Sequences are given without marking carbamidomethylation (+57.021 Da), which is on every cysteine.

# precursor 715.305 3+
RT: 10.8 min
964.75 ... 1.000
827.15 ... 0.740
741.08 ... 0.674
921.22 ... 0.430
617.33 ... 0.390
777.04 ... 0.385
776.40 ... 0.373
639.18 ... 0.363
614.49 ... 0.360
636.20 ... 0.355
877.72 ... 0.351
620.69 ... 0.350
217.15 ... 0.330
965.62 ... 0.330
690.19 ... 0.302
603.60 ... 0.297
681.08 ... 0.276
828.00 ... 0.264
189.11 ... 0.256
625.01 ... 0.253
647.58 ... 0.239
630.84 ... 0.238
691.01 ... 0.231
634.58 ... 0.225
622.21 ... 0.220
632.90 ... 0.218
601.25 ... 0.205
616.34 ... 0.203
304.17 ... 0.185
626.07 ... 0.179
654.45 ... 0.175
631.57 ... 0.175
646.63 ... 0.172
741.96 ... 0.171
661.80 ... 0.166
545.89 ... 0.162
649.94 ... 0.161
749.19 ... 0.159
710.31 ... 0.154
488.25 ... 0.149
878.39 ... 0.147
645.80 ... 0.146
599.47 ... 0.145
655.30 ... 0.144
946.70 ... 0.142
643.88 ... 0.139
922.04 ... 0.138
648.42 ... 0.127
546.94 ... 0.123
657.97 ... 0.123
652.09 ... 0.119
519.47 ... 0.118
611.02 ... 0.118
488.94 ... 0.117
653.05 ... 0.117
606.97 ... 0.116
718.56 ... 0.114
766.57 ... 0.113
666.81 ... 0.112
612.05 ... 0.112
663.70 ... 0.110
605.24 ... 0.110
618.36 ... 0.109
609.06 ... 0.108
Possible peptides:
#1 SESSTTATSSDDQGSGGREER (99%)
Modifications: none
Calculated monoisotopic mass: 2142.8897 Da
Bond coverage: 9 of 20
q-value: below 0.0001
Protein match: Transmembrane protein (TGME49_241240, S8GFM4)
Protein's organism: Toxoplasma gondii
Observed mass: 2142.893 Da
Stretches of unproven order: S1-E2, D12-R21
Interpreted peaks: 545.89 (y(10)^2), 603.60 (y(11)^2), 690.19 (y(13)^2), 741.08 (y(14)^2), 776.40 (y(15)^2), 827.15 (y(16)^2), 877.72 (y(17)^2), 614.49 (y(18)^3), 964.75 (y(19)^2), 217.15 (b(2)), 189.11 (a(2)), 304.17 (y(2) or b(3)), 921.22 (y(18)^2 or b(19)^2)

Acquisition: Species sampled: Toxoplasma gondii. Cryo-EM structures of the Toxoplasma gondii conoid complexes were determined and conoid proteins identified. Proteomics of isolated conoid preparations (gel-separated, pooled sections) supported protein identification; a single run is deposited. Enzymatic digestion was performed using trypsin. MS instrument: Orbitrap Eclipse. Fragment masses are of low resolution, good to about 0.5 m/z.